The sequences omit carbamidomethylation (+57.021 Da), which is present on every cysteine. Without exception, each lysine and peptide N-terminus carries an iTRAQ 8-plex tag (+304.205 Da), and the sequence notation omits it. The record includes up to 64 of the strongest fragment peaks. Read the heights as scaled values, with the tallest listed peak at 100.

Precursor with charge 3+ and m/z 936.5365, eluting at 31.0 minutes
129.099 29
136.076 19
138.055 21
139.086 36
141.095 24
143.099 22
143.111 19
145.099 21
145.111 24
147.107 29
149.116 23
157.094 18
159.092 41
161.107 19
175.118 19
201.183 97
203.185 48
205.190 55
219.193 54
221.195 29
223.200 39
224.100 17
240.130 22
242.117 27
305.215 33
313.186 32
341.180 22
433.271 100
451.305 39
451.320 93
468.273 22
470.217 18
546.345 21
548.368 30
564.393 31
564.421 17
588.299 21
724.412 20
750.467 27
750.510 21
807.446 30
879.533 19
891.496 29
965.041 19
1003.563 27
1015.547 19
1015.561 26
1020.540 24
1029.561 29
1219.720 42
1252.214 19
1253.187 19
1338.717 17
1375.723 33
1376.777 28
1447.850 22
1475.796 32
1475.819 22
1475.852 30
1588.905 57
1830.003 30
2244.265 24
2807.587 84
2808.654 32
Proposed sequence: QLSSSGRPTASVIPSGVEWIK [99%]
Mods: only the fixed ones | Protein match: FAD/NAD(P)-binding domain-containing protein (CBLIF, A0ABI7X8H4) | Organism: Felis catus | Stretches of unproven order: G6-V12, P14-G16
Fragment matches: immonium W at 159.09, cleaved tag at 305.22, int(PSGV) at 341.18, b1 at 433.27, y1 at 451.32, b2 at 546.35, y2 at 564.39, y3 at 750.47, b5 at 807.45, y4 at 879.53, b17²⁺ at 965.04, b7-NH3 at 1003.56, b18-H2O²⁺ at 1020.54, b18²⁺ at 1029.56, y8 at 1219.72, b12 at 1475.82, b13 at 1588.91, b16 at 1830.00, y19-H2O at 2244.27, p at 2807.59

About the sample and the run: Sample: Felis catus. Recorded for this sample: time: 7 days post-infection. Proteins were cut into peptides with trypsin. Instrument used: TripleTOF 5600.